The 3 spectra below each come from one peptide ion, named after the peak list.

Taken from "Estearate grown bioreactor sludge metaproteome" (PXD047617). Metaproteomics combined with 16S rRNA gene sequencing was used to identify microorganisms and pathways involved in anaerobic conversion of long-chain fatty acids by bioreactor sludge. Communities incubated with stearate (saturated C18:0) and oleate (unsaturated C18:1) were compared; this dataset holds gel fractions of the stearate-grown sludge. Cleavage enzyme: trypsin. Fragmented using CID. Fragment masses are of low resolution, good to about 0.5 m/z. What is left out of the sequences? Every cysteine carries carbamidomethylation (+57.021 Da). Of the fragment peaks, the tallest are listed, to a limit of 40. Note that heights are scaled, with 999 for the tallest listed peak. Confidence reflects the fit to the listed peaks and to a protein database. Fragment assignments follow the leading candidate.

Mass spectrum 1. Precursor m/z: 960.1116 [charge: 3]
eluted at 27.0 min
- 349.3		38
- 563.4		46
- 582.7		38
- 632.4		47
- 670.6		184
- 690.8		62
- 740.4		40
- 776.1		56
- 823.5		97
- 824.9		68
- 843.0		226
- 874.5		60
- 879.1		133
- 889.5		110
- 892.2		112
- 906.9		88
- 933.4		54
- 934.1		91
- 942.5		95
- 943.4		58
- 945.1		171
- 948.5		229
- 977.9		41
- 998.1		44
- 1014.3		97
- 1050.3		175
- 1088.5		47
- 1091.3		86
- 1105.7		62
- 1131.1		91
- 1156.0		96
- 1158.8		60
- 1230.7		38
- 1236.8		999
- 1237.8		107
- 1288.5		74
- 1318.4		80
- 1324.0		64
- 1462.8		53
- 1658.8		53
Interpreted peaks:
| m/z | ion |
|---|---|
| 948.5 | y(19)++ |
| 1014.3 | y(20)++ +M |
| 1131.1 | y(22)++ +YA |
| 1236.8 | y(24)++ +PN |
| 824.9 | y(24)+++ |
| 1318.4 | y(25)++ +Y |
| 879.1 | y(25)+++ |
| 934.1 | b(17)++ |
| 998.1 | b(19)++ +AG |
| 1288.5 | b(25)++ |
| 1324.0 | b(26)++ +A |
| 670.6 | y(20)-H2O+++ |
| 823.5 | a(8) |
Best hit: GANYPNYAMNVGHQGEYAGITSAAHAGR at M+1 [85%]
Molecular formula: C123H181N39O40S
Monoisotopic mass: 2876.3049 Da
Explained intensity: 52%

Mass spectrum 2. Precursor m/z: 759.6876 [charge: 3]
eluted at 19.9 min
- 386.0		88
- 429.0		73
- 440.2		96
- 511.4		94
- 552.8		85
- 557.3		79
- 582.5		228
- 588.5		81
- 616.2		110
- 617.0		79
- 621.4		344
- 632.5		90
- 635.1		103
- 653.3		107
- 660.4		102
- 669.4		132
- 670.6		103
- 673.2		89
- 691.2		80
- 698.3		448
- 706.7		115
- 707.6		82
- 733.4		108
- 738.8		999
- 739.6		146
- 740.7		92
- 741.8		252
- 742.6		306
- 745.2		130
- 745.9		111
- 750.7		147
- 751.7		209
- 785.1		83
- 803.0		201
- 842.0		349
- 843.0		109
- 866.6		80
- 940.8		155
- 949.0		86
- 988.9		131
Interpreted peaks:
| m/z | ion |
|---|---|
| 440.2 | y(4) |
| 511.4 | y(5) +A |
| 582.5 | y(6) +A |
| 386.0 | y(8)++ +TS |
| 940.8 | y(10) +GI |
| 745.2 | y(15)++ |
| 842.0 | y(17)++ +GH |
| 866.6 | y(9)-NH3 |
| 669.4 | y(7) or b(12)++ |
Best hit: YAM(ox)NVGHQGEYAGITSAAHAGR [90%]
Molecular formula: C96H145N31O32S
Monoisotopic mass: 2276.0393 Da
Explained intensity: 21%

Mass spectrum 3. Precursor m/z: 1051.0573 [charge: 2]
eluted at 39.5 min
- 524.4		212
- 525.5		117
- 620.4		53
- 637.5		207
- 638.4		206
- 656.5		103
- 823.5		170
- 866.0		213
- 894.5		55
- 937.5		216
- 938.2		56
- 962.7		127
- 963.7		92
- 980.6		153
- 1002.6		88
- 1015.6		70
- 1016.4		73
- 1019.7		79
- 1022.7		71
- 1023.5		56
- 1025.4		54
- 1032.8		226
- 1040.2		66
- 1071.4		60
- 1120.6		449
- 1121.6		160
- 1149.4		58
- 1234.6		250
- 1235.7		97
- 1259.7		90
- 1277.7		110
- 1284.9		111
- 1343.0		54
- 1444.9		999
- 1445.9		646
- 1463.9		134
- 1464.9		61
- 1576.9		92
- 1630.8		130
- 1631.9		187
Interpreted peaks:
| m/z | ion |
|---|---|
| 524.4 | y(3) +WYR |
| 637.5 | y(4) +I |
| 823.5 | y(5) +W |
| 894.5 | y(6) +A |
| 1120.6 | y(8) +PE |
| 1234.6 | y(9) +N |
| 1444.9 | y(11) +PI |
| 1630.8 | y(13) +GE |
| 937.5 | y(16)++ +GSV |
| 656.5 | b(7) |
| 980.6 | b(10) +PIN |
| 1277.7 | b(13) +PEA |
| 1463.9 | b(14) +W |
| 1576.9 | b(15) +I |
| 620.4 | y(4)-NH3 |
| 962.7 | b(10)-H2O |
| 1259.7 | b(13)-H2O |
| 1121.6 | y(8) isotope |
| 1235.7 | y(9) isotope |
| 1445.9 | y(11) isotope |
| 1464.9 | b(14) isotope |
Best hit: LLGSVGEPINPEAWIWYR at M+1 [90%]
Molecular formula: C100H146N24O26
Monoisotopic mass: 2099.0840 Da
Explained intensity: 70%